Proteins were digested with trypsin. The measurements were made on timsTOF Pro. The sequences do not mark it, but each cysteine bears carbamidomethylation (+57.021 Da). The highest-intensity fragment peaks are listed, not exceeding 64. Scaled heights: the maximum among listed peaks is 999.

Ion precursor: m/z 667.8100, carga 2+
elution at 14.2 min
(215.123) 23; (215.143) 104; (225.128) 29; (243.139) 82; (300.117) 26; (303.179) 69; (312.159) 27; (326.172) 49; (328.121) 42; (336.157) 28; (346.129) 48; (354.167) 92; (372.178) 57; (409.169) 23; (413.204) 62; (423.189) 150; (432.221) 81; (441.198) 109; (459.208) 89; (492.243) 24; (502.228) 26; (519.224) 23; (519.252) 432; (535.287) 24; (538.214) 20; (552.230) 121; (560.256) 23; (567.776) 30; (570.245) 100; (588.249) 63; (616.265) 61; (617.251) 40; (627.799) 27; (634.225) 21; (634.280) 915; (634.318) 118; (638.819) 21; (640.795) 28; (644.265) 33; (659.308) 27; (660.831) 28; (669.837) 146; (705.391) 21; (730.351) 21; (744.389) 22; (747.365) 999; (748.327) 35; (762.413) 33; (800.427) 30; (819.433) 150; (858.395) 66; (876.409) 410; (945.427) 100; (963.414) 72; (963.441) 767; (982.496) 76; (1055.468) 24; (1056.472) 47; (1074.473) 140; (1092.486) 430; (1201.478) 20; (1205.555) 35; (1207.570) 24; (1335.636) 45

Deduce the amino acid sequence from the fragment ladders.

Neutral mass 1333.605 Da (precursor m/z 667.8100, 2+).

Take water plus a proton (19.018) as the start and read the y series from the C-terminus:
y2 303.179: +284.161 = a mass that would fit Q + R
y3 432.221: +129.042 = E
y4 519.252: +87.031 = S
y5 634.280: +115.028 = D
y6 747.365: +113.085 = L/I
y7 876.409: +129.044 = E
y8 963.441: +87.032 = S
y9 1092.486: +129.045 = E
Last y ion to whole peptide (MH+): 242.13 = a mass that would fit E + L/I, or K + N

Here is the b series, read from the N-terminus and starting from a proton (1.007):
b(n) 372.178: +371.171 = a stretch of undetermined residues
b(n) 459.208: +87.030 = S
b(n) 588.249: +129.041 = E

Together the steps give [242.13 Da]ESELDSE[284.161 Da], with each open stretch written as its mass. Leu and Ile weigh the same, so both are written L.

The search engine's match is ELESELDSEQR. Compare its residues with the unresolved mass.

Gap 242.13 -> EL (242.127)
Gap 284.161 -> QR (284.160)
Whole peptide: calculated 1333.600 Da, measured 1333.605.

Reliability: 99%
Peak annotations: y2 (303.179), b3-H2O (354.167), b3 (372.178), y3 (432.221), b4-H2O (441.198), b4 (459.208), y4-NH3 (502.228), y4 (519.252), a5 (560.256), b5-H2O (570.245), b5 (588.249), y5-H2O (616.265), y5-NH3 (617.251), y5 (634.280), y6 (747.365), y7-H2O (858.395), y7 (876.409), y8-H2O (945.427), y8 (963.441), y9-H2O (1074.473), y9 (1092.486)